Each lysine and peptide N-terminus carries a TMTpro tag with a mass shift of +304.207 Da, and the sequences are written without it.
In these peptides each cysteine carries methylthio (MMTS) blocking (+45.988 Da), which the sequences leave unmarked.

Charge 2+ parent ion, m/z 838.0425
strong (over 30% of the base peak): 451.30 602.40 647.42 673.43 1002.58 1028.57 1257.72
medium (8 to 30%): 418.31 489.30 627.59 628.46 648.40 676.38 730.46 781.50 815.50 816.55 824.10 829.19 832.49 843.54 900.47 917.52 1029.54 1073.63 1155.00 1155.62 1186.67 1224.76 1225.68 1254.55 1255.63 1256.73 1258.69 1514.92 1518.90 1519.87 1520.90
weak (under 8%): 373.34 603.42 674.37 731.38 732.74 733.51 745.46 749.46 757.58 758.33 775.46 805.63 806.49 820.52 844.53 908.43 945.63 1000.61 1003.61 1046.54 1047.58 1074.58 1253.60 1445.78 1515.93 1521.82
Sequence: LALAGIGQPVK (99%)
Modified residues: only the fixed ones | Elemental formula: C65[13C]14H137N15[15N]4O19 | Calculated mass: 1674.0689 Da | Error: +0.9 ppm | Explained intensity: 68% | Backbone bonds with an ion: 9 of 10 | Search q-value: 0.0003 | Measured neutral mass: 1674.070 Da | Stretches of unproven order: P9-V10
Ions assigned: 418.31 b1+; 451.30 y1+; 489.30 b2+; 602.40 b3+; 603.42 b3+ isotope; 647.42 y3+; 648.40 y3+ isotope; 673.43 b4+; 674.37 b4+ isotope; 730.46 b5+; 731.38 b5+ isotope; 757.58 y4-H2O+; 775.46 y4+; 815.50 y5-NH3+ or a6+; 829.19 precursor-H2O++; 832.49 y5+; 843.54 b6+; 844.53 b6+ isotope; 900.47 b7+; 945.63 y6+; 1000.61 a8+; 1002.58 y7+; 1003.61 y7+ isotope; 1028.57 b8+; 1029.54 b8+ isotope; 1073.63 y8+; 1074.58 y8+ isotope; 1186.67 y9+; 1224.76 b10+; 1225.68 b10+ isotope; 1257.72 y10+; 1258.69 y10+ isotope

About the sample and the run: The sample originates from Homo sapiens. Recorded for this sample: strain: neuroblastoma cell line expressing inducible ALK-BirA*; material: cells; extract: streptavidin pull-down of biotinylated proteins. The peptides result from digestion with trypsin. Tandem mass spectra were obtained on Orbitrap Fusion Lumos by means of CID fragmentation. MS2 resolution: low (0.5 m/z tolerance).